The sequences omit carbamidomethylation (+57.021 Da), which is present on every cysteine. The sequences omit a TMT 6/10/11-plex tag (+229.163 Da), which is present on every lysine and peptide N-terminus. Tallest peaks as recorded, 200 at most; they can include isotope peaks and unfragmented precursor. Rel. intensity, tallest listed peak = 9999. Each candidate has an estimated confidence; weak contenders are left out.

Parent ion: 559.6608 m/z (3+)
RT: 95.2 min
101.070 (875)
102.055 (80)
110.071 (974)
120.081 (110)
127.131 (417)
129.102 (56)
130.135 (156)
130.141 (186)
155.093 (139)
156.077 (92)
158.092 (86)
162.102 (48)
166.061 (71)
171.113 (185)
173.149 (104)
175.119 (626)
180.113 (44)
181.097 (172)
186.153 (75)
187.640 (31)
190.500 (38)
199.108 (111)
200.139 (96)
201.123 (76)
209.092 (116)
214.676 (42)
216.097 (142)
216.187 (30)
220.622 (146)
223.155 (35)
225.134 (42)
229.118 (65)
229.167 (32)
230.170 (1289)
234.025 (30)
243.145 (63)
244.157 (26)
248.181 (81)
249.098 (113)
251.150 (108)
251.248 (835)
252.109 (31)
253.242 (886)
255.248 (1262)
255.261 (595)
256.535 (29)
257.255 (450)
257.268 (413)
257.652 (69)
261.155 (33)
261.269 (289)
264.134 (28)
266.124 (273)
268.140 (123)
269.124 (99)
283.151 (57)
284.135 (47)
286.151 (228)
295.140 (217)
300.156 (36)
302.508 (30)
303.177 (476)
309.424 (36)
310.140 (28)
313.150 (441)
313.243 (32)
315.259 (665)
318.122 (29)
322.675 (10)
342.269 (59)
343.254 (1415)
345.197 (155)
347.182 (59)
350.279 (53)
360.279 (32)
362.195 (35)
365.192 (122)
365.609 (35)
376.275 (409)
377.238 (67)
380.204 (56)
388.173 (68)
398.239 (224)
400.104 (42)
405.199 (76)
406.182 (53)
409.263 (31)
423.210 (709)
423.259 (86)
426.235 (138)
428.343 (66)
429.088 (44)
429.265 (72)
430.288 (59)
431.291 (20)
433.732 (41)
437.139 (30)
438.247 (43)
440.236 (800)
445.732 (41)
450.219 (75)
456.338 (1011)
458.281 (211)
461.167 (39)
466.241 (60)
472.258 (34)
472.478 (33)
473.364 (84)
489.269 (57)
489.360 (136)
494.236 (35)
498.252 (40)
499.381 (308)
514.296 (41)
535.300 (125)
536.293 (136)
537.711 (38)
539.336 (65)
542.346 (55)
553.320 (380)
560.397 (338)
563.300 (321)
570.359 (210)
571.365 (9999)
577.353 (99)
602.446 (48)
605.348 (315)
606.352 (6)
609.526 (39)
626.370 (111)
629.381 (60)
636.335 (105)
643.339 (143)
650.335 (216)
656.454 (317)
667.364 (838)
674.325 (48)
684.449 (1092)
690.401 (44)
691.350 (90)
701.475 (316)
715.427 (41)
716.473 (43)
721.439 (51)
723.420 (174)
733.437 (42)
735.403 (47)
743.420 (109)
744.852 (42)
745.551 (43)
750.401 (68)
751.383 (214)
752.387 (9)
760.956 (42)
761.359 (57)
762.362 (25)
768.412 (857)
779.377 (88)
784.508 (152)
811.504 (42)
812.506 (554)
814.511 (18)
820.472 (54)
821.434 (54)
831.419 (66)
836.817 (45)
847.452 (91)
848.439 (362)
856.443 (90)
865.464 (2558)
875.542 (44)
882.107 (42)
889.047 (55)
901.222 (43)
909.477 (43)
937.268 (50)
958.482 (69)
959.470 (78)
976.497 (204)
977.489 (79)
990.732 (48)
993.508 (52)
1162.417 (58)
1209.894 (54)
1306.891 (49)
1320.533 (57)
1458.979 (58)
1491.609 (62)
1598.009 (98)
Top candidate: ILDIQPTNIHQR, secure, 99%
Calculated monoisotopic mass: 1675.9572 Da; Error: +2.0 ppm; Matched intensity: 68%; Bond coverage: 11 of 11; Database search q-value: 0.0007; Order not fixed by the main ion series: none
Ion assignments: 101.070 = imm. Q, 110.071 = imm. H, 127.131 = reporter ion, 130.135 = reporter ion, 130.141 = reporter ion, 158.092 = y_1-NH3+, 171.113 = int PT-CO, 175.119 = y_1+, 181.097 = int PT-H2O, 199.108 = int PT, 201.123 = int LD-CO, 216.097 = int TN, 220.622 = y_3++, 223.155 = int IH-CO, 229.118 = int LD, 230.170 = intact tag, 251.150 = int IH, 266.124 = int HQ, 286.151 = y_2-NH3+, 295.140 = int PTN-H2O, 303.177 = y_2+, 313.150 = int PTN, 315.259 = a_1+, 343.254 = b_1+, 365.192 = int NIH, 423.210 = y_3-NH3+, 426.235 = int PTNI, 428.343 = a_2+, 440.236 = y_3+, 456.338 = b_2+, 466.241 = int TNIH, 536.293 = y_4-NH3+, 553.320 = y_4+, 571.365 = b_3+, 650.335 = y_5-NH3+, 656.454 = a_4+, 667.364 = y_5+, 684.449 = b_4+, 691.350 = int PTNIHQ, 743.420 = b_11-NH3++, 750.401 = y_6-H2O+, 751.383 = y_6-NH3+, 752.387 = y_6-NH3+ iso1, 768.412 = y_6+, 784.508 = a_5+, 812.506 = b_5+, 847.452 = y_7-H2O+, 848.439 = y_7-NH3+, 865.464 = y_7+, 976.497 = y_8-NH3+

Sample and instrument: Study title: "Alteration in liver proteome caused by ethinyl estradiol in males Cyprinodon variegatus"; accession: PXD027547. Origin (species): Cyprinodon variegatus. Conditions of this sample: run type: fraction series; material: liver; sex: male; TMT mix: 5 ethinyl estradiol 100 ng/L pools and 5 solvent control (DMSO) pools; time: 7 days exposure. Digestion of the proteins employed trypsin. The peptides were measured on LTQ Orbitrap Elite.